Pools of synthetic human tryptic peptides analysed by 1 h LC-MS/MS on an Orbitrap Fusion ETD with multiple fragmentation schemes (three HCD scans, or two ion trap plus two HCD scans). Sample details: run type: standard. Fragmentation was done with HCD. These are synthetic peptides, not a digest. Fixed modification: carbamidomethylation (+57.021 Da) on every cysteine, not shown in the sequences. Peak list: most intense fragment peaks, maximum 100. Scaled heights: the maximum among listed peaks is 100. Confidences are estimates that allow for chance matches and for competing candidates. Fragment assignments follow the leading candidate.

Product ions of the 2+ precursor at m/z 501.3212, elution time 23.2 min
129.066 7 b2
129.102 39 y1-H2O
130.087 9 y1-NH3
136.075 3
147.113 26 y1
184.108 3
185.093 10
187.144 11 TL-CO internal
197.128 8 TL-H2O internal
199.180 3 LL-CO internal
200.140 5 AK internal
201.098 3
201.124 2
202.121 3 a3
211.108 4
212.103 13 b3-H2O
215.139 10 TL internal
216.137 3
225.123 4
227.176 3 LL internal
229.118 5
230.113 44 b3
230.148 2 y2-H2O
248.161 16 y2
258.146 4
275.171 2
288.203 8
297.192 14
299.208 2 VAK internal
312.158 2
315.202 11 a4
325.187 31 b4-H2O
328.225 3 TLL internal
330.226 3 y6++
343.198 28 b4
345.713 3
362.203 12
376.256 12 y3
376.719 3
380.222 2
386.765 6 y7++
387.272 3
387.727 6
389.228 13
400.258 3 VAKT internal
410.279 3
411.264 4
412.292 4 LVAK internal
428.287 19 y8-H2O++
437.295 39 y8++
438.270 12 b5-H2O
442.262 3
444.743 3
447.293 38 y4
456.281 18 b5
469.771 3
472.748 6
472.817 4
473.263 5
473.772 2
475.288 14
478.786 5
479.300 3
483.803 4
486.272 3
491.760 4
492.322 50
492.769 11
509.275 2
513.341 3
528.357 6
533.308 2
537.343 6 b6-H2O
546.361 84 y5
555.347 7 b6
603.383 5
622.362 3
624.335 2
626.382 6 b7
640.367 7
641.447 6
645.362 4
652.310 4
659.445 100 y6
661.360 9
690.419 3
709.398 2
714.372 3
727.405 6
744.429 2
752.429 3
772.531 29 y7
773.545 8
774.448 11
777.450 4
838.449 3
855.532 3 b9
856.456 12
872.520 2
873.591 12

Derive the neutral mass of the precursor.
The neutral mass is 1000.628 Da, from (m/z − 1.00728) × 2.

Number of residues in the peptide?
The peptide has 10 residues.

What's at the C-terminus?
That is lysine (K).

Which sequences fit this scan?
GATLLVAKTK
How sure: 99%

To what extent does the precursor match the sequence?
The calculated value is m/z 501.3213, and the resulting error is -0.2 ppm.

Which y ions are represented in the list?
y1, y2, y3, y4, y5, y6, y7 and y8.